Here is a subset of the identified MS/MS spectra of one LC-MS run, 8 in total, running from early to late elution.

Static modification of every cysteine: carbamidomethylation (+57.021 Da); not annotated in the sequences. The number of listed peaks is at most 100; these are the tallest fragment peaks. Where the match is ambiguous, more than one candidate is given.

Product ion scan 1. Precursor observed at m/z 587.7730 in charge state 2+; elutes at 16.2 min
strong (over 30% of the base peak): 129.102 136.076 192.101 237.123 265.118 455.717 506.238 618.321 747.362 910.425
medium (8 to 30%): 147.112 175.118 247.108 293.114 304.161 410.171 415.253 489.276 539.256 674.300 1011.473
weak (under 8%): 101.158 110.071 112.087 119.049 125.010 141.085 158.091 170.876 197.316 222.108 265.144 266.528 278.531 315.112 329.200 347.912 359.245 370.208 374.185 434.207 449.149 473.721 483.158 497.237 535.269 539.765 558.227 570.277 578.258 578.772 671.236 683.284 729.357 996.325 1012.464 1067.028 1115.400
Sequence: YTYEEGKER
Estimated probability: 99%
Competing matches: none close
Peak labels: 175.118: y1 +R | 304.161: y2 +E | 489.276: y4 +GK | 618.321: y5 +E | 747.362: y6 +E | 374.185: y6^2 | 910.425: y7 +Y | 455.717: y7^2 | 1011.473: y8 +T | 506.238: y8^2 | 265.118: b2 +YT | 158.091: y1-17 | 729.357: y6-18 | 497.237: y8-18^2 | 247.108: b2-18 | 410.171: b3-18 | 237.123: a2 | 578.772: p-18^2 | 293.114: internal YE | 112.087: immonium R-17 | 136.076: immonium Y

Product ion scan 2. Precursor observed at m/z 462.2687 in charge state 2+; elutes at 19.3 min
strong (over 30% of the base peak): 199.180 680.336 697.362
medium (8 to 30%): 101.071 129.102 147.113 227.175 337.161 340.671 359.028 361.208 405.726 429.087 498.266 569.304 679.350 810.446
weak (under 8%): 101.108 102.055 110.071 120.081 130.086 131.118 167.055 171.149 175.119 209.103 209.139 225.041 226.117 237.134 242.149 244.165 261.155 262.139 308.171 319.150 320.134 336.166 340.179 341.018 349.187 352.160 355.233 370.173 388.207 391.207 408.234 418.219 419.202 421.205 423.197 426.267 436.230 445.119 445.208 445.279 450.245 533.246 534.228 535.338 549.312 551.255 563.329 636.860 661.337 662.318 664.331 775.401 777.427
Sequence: LIQAHVDK
Estimated probability: 99%
Competing matches: none close
Peak labels: 147.113: y1 +K | 262.139: y2 +D | 361.208: y3 +V | 498.266: y4 +H | 569.304: y5 +A | 697.362: y6 +Q | 349.187: y6^2 | 810.446: y7 +I | 405.726: y7^2 | 227.175: b2 +LI | 355.233: b3 +Q | 426.267: b4 +A | 563.329: b5 +H | 777.427: b7 +VD | 129.102: y1-18 | 130.086: y1-17 | 679.350: y6-18 | 680.336: y6-17 | 340.179: y6-18^2 | 340.671: y6-17^2 | 199.180: a2 | 535.338: a5 | 209.103: internal AH | 209.139: internal HV-28 | 237.134: internal HV | 242.149: internal IQ | 308.171: internal AHV | 337.161: internal QAH | 352.160: internal HVD | 423.197: internal AHVD | 436.230: internal QAHV | 450.245: internal IQAH | 101.071: immonium Q | 101.108: immonium K | 110.071: immonium H

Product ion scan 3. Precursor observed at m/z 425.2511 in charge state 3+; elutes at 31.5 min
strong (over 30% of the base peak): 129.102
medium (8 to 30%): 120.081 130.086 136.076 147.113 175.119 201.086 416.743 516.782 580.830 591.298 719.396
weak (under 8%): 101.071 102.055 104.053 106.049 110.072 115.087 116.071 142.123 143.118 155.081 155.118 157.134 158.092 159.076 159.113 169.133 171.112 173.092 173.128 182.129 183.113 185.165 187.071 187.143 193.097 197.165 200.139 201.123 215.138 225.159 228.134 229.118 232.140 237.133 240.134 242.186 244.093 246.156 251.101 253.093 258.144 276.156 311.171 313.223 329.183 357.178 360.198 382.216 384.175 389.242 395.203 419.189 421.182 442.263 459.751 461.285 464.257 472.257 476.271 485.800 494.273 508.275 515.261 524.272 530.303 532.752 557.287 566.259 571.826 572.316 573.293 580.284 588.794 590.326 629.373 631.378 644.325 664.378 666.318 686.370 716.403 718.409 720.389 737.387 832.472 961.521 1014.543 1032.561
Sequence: LKAELKDSIEK
Estimated probability: 99%
Competing matches: none close
Peak labels: 147.113: y1 +K | 276.156: y2 +E | 389.242: y3 +I | 476.271: y4 +S | 591.298: y5 +D | 719.396: y6 +K | 360.198: y6^2 | 832.472: y7 +L | 416.743: y7^2 | 961.521: y8 +E | 1032.561: y9 +A | 516.782: y9^2 | 580.830: y10^2 +K | 242.186: b2 +LK | 313.223: b3 +A | 442.263: b4 +E | 129.102: y1-18 | 130.086: y1-17 | 258.144: y2-18 | 573.293: y5-18 | 472.257: y8-18^2 | 1014.543: y9-18 | 571.826: y10-18^2 | 572.316: y10-17^2 | 225.159: b2-17 | 311.171: internal KAE-18 | 329.183: internal KAE | 102.055: immonium E

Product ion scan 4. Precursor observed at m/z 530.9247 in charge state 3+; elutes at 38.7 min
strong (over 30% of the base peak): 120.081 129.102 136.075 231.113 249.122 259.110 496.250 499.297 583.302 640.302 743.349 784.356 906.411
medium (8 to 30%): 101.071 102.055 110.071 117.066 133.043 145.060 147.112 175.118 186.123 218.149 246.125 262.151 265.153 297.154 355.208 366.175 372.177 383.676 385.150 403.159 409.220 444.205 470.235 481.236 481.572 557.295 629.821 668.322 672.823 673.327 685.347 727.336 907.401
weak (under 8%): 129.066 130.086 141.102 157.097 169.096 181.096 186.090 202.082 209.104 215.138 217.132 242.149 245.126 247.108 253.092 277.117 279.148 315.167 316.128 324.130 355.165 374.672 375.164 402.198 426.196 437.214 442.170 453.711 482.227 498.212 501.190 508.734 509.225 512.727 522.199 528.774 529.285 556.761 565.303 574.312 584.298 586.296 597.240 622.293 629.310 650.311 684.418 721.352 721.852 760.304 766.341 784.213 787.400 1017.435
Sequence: GKEELQYCLDHAK
Estimated probability: 99%
Competing matches: none close
Peak labels: 147.112: y1 +K | 218.149: y2 +A | 355.208: y3 +H | 470.235: y4 +D | 743.349: y6 +CL | 372.177: y6^2 | 906.411: y7 +Y | 453.711: y7^2 | 186.123: b2 +GK | 315.167: b3 +E | 444.205: b4 +E | 557.295: b5 +L | 279.148: b5^2 | 685.347: b6 +Q | 129.102: y1-18 | 130.086: y1-17 | 565.303: y5-18 | 1017.435: y8-17 | 508.734: y8-18^2 | 509.225: y8-17^2 | 169.096: b2-17 | 297.154: b3-18 | 426.196: b4-18 | 668.322: b6-17 | 324.130: internal DHA | 366.175: internal LDH | 437.214: internal LDHA | 101.071: immonium Q | 102.055: immonium E | 110.071: immonium H | 133.043: immonium C(cam) | 136.075: immonium Y

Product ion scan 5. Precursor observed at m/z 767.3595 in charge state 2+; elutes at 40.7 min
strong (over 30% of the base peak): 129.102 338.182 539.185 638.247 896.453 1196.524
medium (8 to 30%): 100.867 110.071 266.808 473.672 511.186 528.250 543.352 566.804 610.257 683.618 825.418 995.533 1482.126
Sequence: GNDDHVAMIKDYR
Estimated probability: 90%
Competing matches: none close
Peak labels: 338.182: y2 +YR | 825.418: y6 | 896.453: y7 +A | 995.533: y8 +V | 566.804: y9^2 +H | 539.185: b5 | 638.247: b6 +V | 1196.524: b11 | 511.186: a5 | 610.257: a6 | 110.071: immonium H

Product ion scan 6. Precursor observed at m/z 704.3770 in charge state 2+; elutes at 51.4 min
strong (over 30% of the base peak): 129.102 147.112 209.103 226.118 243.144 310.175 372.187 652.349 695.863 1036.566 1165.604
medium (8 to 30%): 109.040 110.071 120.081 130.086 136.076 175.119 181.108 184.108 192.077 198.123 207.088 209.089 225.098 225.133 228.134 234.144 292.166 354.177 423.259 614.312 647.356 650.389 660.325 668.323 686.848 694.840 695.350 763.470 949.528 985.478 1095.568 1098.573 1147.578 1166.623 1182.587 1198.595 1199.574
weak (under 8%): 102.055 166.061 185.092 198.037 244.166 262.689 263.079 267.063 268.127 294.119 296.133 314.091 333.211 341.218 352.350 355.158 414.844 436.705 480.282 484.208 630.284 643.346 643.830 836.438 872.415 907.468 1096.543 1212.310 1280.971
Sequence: NKESGEINILYK
Estimated probability: 99%
Competing matches: none close
Peak labels: 147.112: y1 +K | 310.175: y2 +Y | 423.259: y3 +L | 650.389: y5 +NI | 763.470: y6 +I | 949.528: y8 +GE | 1036.566: y9 +S | 1165.604: y10 +E | 647.356: y11^2 +K | 243.144: b2 +NK | 372.187: b3 +E | 872.415: b8 | 436.705: b8^2 | 985.478: b9 +I | 1098.573: b10 +L | 129.102: y1-18 | 130.086: y1-17 | 292.166: y2-18 | 1147.578: y10-18 | 225.133: b2-18 | 226.118: b2-17 | 354.177: b3-18 | 355.158: b3-17 | 695.863: p-17^2 | 228.134: internal IN | 341.218: internal INI | 102.055: immonium E | 136.076: immonium Y

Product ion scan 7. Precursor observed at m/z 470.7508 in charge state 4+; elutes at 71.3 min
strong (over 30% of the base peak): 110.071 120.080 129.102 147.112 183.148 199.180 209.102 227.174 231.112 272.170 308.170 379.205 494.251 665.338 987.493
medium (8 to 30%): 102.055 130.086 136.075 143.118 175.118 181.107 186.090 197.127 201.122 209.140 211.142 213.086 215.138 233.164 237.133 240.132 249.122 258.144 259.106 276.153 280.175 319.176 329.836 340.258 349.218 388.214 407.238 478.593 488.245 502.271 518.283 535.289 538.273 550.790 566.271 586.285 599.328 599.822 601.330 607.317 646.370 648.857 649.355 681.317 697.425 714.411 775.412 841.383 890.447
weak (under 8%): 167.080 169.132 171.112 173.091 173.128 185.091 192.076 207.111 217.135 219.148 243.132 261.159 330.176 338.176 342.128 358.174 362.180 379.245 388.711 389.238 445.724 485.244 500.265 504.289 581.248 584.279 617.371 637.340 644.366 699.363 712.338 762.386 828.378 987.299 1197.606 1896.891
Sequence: EFVAHVPLPDEKEIEK
Estimated probability: 99%
Competing matches: none close
Peak labels: 147.112: y1 +K | 276.153: y2 +E | 389.238: y3 +I | 518.283: y4 +E | 646.370: y5 +K | 775.412: y6 +E | 388.214: y6^2 | 890.447: y7 +D | 445.724: y7^2 | 987.493: y8 +P | 494.251: y8^2 | 329.836: y8^3 | 550.790: y9^2 +L | 599.328: y10^2 +P | 648.857: y11^2 +V | 478.593: y12^3 +H | 502.271: y13^3 +A | 535.289: y14^3 +V | 584.279: b5 | 129.102: y1-18 | 130.086: y1-17 | 258.144: y2-18 | 500.265: y4-18 | 379.205: y6-18^2 | 485.244: y8-18^2 | 259.106: b2-18 | 358.174: b3-18 | 566.271: b5-18 | 665.338: b6-18 | 762.386: b7-18 | 102.055: a1 | 249.122: a2 | 308.170: internal VAH | 342.128: internal PDE | 407.238: internal VAHV | 110.071: immonium H | 120.080: immonium F | 649.355: y11^2 isotope
Likely co-fragmented peptide: LLILTDPR [z=2] - 175.118: y1 | 227.174: b2 | 272.170: y2 | 340.258: b3 | 488.245: y4 | 601.330: y5 | 714.411: y6

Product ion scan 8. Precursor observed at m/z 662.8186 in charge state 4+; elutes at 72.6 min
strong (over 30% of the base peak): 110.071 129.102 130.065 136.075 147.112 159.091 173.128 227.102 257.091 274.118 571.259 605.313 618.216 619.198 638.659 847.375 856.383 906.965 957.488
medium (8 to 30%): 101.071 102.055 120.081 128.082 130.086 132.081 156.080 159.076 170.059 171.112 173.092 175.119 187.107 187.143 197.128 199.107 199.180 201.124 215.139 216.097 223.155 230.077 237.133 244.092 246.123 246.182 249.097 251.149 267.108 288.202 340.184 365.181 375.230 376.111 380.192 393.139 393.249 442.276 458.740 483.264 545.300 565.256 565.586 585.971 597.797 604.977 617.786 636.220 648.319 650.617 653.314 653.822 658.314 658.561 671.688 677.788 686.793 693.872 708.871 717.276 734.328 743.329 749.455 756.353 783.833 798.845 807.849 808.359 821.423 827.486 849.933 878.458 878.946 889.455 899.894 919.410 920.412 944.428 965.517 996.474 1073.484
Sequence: QDYNDVTGGGPQHQSVSELKDFVK
Estimated probability: 99%
Competing matches: none close
Peak labels: 147.112: y1 +K | 246.182: y2 +V | 393.249: y3 +F | 197.128: y3^2 | 749.455: y6 +LKD | 375.230: y6^2 | 965.517: y8 +SE | 483.264: y8^2 | 708.871: y12^2 | 821.423: y14^2 +PQ | 849.933: y15^2 +G | 878.458: y16^2 +G | 585.971: y16^3 | 906.965: y17^2 +G | 604.977: y17^3 | 957.488: y18^2 +T | 638.659: y18^3 | 671.688: y19^3 +V | 244.092: b2 +QD | 636.220: b5 +YND | 129.102: y1-18 | 130.086: y1-17 | 618.216: b5-18 | 619.198: b5-17 | 717.276: b6-18 | 783.833: b15-18^2 | 101.071: a1 | 216.097: a2 | 658.314: p-18^4 | 658.561: p-17^4 | 393.139: internal DYN | 102.055: immonium E | 110.071: immonium H | 120.081: immonium F | 136.075: immonium Y | 605.313: y17^3 isotope

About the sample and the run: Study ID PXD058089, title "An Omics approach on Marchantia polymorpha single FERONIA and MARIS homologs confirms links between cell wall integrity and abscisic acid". Taxonomy: Marchantia polymorpha. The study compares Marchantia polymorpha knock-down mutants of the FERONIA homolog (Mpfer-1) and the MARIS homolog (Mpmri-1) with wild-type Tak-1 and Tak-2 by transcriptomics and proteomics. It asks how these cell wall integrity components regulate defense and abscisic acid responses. Protein cleavage by trypsin. Mass spectrometer: Q Exactive Plus. Fragmentation method: HCD.